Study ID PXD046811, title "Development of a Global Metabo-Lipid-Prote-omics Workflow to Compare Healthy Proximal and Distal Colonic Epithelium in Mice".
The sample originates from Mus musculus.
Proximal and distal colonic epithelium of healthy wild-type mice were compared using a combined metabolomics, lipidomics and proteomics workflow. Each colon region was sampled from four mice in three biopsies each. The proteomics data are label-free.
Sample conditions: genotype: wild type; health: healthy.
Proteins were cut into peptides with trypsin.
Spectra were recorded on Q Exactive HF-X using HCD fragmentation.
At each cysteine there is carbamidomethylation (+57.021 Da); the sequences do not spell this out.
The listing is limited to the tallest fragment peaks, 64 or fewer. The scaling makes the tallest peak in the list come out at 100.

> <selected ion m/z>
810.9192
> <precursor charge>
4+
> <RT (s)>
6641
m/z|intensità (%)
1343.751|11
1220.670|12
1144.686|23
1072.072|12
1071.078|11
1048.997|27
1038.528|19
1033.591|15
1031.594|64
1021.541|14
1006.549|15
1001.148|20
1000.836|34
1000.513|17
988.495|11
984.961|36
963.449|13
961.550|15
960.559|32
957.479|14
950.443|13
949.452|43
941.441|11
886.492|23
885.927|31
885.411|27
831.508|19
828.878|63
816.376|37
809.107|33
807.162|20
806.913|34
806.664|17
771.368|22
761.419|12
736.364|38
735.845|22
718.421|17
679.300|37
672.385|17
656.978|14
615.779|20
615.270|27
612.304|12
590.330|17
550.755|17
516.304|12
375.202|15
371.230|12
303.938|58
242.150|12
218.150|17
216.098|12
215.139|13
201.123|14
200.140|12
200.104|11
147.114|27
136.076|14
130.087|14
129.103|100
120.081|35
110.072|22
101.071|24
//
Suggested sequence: KLEGDASDFHEQIADLQAQIAELKMQLAK (99%)
PTMs: none
Molecular formula: C141H230N38O47S
Monoisotopic mass: 3239.6496 Da
Matched intensity: 71%
Order taken from the database: K1-L2, G4-D8, M25-L27
Peak assignments: y1 (147.114), y2 (218.150), y5 (590.330), y6 (718.421), y7 (831.508), y8 (960.559), y9 (1031.594), y9++ (516.304), y10 (1144.686), y12 (1343.751), y12++ (672.385), y18++ (1006.549), y19++ (1071.078), y21+++ (809.107), y26+++ (957.479), y27+++ (1000.513), b3 (371.230), b8 (816.376), b9 (963.449), b10++ (550.755), b11++ (615.270), b12++ (679.300), b13++ (735.845), b14++ (771.368), b15++ (828.878), b16++ (885.411), b17++ (949.452), b18++ (984.961), b18+++ (656.978), b19++ (1048.997), y1-H2O (129.103), y1-NH3 (130.087), y2-H2O (200.140), y2-NH3 (201.123), precursor-NH3++++ (806.664), QA internal (200.104), QI internal (242.150), imm. Q (101.071), imm. H (110.072), imm. F (120.081), precursor-NH3++++ iso1 (806.913), precursor-NH3++++ iso2 (807.162)